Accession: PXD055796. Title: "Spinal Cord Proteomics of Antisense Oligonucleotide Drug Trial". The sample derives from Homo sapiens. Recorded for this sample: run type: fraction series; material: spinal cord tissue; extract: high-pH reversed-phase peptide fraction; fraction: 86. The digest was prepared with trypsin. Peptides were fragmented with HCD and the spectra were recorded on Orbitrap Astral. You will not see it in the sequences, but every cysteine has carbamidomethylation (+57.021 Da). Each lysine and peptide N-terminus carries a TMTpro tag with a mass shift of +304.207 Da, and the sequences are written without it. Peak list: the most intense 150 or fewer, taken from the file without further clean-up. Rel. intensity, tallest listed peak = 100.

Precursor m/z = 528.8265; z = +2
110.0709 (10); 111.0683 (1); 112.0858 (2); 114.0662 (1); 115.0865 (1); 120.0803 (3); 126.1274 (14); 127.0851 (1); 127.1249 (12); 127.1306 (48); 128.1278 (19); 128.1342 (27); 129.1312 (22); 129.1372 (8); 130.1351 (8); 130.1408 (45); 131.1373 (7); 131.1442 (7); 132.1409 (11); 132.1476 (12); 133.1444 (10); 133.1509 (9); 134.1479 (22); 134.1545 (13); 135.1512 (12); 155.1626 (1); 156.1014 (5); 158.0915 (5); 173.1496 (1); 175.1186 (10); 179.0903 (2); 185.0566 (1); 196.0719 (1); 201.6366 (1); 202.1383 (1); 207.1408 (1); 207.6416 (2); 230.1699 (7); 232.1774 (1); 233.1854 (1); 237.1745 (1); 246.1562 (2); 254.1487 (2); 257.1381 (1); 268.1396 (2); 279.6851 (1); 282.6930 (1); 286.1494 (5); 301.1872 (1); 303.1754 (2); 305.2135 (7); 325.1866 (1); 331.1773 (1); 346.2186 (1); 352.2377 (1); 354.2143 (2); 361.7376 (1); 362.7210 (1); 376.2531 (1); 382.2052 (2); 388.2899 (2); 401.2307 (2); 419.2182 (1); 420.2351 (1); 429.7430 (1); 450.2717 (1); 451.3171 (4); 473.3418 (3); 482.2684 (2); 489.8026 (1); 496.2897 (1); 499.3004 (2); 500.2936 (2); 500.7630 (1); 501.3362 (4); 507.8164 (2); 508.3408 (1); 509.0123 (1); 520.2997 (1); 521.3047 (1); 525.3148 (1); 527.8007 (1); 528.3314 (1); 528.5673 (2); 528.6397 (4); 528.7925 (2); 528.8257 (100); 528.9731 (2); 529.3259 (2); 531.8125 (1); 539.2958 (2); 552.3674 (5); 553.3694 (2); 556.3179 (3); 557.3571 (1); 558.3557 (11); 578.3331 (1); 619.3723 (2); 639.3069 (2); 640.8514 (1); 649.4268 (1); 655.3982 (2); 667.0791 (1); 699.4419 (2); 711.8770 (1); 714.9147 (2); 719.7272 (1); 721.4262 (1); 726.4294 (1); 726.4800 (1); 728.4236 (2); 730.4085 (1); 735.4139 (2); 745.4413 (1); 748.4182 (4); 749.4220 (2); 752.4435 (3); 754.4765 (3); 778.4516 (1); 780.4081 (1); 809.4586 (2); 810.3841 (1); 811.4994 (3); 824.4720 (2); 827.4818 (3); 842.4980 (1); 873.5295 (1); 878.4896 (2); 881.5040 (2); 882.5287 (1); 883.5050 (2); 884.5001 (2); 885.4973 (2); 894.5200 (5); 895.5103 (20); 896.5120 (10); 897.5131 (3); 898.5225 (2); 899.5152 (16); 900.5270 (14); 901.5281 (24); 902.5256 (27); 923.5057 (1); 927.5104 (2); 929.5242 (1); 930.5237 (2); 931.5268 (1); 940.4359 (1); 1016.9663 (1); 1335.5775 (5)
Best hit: PVGPVGAR (0.99)
Elemental formula: C41[13C]7H82N12[15N]2O12
Explained intensity: 62%
Bond coverage: 6 of 7
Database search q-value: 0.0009
Organism: Homo sapiens
Measured neutral mass: 1055.638 Da
Termini: one end was not made by the enzyme
Stretches of unproven order: P1-V2
Fragment annotation: y(1) at 175.1186 | y(2) at 246.1562 | y(3) at 303.1754 | y(5) at 499.3004 | y(6) at 556.3179 | b(2) at 501.3362 | b(3) at 558.3557 | b(4) at 655.3982 | b(5) at 754.4765 | b(6) at 811.4994 | b(7) at 882.5287 | y(1)-NH3 at 158.0915 | y(3)-NH3 at 286.1494 | y(5)-NH3 at 482.2684 | y(6)-NH3 at 539.2958 | a(2) at 473.3418 | a(5) at 726.4800 | p²⁺ at 528.8257 | immonium R-NH3 at 112.0858 | whole tag at 305.2135 | reporter ion at 126.1274 | reporter ion at 127.1249 | reporter ion at 127.1306 | reporter ion at 128.1278 | reporter ion at 128.1342 | reporter ion at 129.1312 | reporter ion at 129.1372 | reporter ion at 130.1351 | reporter ion at 130.1408 | reporter ion at 131.1373 | reporter ion at 131.1442 | reporter ion at 132.1409 | reporter ion at 132.1476 | reporter ion at 133.1444 | reporter ion at 133.1509 | reporter ion at 134.1479 | reporter ion at 134.1545 | reporter ion at 135.1512 | p²⁺ isotope at 529.3259